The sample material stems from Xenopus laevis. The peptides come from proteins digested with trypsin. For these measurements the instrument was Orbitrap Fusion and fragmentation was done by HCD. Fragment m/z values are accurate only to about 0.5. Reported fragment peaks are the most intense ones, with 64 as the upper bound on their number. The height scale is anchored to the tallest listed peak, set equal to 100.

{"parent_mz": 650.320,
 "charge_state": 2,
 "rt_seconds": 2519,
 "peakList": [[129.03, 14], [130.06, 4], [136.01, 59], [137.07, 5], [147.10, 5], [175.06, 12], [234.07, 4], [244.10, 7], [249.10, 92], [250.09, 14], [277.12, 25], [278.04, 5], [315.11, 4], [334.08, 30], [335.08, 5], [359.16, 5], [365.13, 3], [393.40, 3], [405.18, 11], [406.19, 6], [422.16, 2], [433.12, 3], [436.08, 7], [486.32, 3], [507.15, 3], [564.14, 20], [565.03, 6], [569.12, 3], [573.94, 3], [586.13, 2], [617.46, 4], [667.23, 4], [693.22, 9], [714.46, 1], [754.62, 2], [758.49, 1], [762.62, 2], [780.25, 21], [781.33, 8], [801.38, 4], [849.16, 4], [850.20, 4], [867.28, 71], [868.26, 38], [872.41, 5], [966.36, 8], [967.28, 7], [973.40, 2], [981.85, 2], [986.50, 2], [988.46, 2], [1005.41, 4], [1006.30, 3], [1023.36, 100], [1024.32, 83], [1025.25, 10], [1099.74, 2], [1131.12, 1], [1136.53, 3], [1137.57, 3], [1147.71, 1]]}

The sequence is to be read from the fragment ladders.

The neutral mass of the precursor (m/z 650.320, 2+) is 1298.625 Da.

Start at 19.018 (water plus a proton) and follow the y series from the C-terminus:
y1 175.06: +156.04 = R
y? 436.08: +261.02 = a gap that fits F + N, or M(+15.99) + N (order open)
y? 507.15: +71.07 = A
y? 564.14: +56.99 = G
y? 693.22: +129.08 = E
y? 780.25: +87.03 = S
y? 867.28: +87.03 = S
y? 966.36: +99.08 = V
y? 1023.36: +57.00 = G
y? 1136.53: +113.17 = L/I
How far from the last y ion to MH+? 163.10 = Y

b ions in order from the N-terminus, measured from a proton (1.007):
b2 277.12: +276.11 = a gap that fits E + F, or E + M(+15.99), or L/I + Y (order open)
b3 334.08: +56.96 = G
b4 433.12: +99.04 = V

What the steps support is YLGVSSEGA{261.02}R; they leave the rest open. I and L are not distinguished.

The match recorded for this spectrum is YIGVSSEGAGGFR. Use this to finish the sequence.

- GGF: calculated 261.111, observed 261.02
Whole peptide: calculated 1298.626 Da, measured 1298.625.

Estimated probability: 99%
Fragment ions: 1023.36 is y(11)+ | 249.10 is a(2)+ | 1024.32 is y(11)+ isotope | 867.28 is y(9)+ | 868.26 is y(9)+ isotope | 334.08 is b(3)+ | 277.12 is b(2)+ | 780.25 is y(8)+ | 564.14 is y(6)+ | 175.06 is y(1)+ | 405.18 is a(4)+ | 693.22 is y(7)+ | 966.36 is y(10)+ | 781.33 is y(8)+ isotope | 436.08 is y(4)+ | 565.03 is y(6)+ isotope | 850.20 is y(9)-NH3+ | 1005.41 is y(11)-H2O+ | 507.15 is y(5)+ | 1136.53 is y(12)+ | 433.12 is b(4)+